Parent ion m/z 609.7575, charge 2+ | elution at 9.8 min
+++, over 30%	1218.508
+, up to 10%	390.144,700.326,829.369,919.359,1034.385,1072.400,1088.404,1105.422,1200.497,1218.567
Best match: IADREDEY[Phospho]K
Chance of being right: 0.90
Elemental formula: C48H76N13O22P
Calculated mass: 1217.4965 Da
Precursor error: +3.2 ppm
Intensity explained: 96%
Bond coverage: 6 of 8
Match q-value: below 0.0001
Observed mass: 1217.500 Da
Marked peaks: 1218.508 -> parent; 829.369 -> b7; 1105.422 -> y8; 700.326 -> b6; 390.144 -> y2; 1072.400 -> b8; 919.359 -> y6; 1088.404 -> y8-NH3; 1034.385 -> y7

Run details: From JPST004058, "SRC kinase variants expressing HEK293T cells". Organism: Homo sapiens. Sample details: strain: HEK293T; material: cell lysate; extract: TiO2 phosphopeptide enrichment. Protease: trypsin.